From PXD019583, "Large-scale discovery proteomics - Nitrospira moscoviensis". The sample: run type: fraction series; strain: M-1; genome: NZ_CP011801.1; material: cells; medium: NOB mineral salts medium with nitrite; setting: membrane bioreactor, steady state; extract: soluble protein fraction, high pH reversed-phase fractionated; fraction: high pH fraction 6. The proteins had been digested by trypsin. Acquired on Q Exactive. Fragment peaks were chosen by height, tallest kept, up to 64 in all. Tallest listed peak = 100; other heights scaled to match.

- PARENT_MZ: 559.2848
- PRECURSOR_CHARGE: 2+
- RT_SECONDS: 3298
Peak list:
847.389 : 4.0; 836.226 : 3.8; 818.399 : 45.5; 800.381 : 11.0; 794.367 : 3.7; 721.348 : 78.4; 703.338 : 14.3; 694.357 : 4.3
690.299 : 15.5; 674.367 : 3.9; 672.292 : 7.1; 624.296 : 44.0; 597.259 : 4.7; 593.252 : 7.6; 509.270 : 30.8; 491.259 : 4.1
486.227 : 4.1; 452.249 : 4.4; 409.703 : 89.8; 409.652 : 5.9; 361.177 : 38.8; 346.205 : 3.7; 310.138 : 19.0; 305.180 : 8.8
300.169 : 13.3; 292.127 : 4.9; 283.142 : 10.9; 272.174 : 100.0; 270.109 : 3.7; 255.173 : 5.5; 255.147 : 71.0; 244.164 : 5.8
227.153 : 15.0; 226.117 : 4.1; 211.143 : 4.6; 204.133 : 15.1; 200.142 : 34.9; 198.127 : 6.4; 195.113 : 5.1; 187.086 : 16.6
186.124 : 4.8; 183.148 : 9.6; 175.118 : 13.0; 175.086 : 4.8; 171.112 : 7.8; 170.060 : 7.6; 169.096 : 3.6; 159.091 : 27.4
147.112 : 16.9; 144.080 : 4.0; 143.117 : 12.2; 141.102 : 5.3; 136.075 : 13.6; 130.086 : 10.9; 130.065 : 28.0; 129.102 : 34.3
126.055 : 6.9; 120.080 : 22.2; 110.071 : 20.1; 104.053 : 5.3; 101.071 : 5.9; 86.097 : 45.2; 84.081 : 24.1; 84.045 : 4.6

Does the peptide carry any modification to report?
Yes, namely deamidation on N5.

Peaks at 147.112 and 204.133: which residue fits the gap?
Here the gap is 57.021, a match for glycine (G) with its residue mass of 57.021.

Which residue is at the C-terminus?
That is lysine (K).

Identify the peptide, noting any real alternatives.
1. WLPPN[Deamidated]GFTGK, 0.99

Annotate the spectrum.
m/z 84.081: imm(K-17)
m/z 86.097: imm(L/I)
m/z 120.080: imm(F)
m/z 129.102: y(1)-18
m/z 130.086: y(1)-17
m/z 147.112: y(1)
m/z 159.091: imm(W)
m/z 183.148: internal-LP-28
m/z 186.124: y(2)-18
m/z 195.113: internal-PP
m/z 204.133: y(2)
m/z 211.143: internal-LP
m/z 270.109: internal-PN[Deamidated]G
m/z 272.174: a(2)
m/z 300.169: b(2)
m/z 305.180: y(3)
m/z 310.138: internal-PPN[Deamidated]
m/z 361.177: y(7)^2
m/z 409.703: y(8)^2
m/z 452.249: y(4)
m/z 491.259: y(5)-18
m/z 509.270: y(5)
m/z 624.296: y(6)
m/z 703.338: y(7)-18
m/z 721.348: y(7)
m/z 818.399: y(8)

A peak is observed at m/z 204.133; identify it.
The signal at m/z 204.133 corresponds to y(2), namely the last 2 residues (GK), charge 1+.

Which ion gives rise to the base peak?
At m/z 272.174 the ion is a(2), which denotes the first 2 residues (WL), charge 1+, minus CO.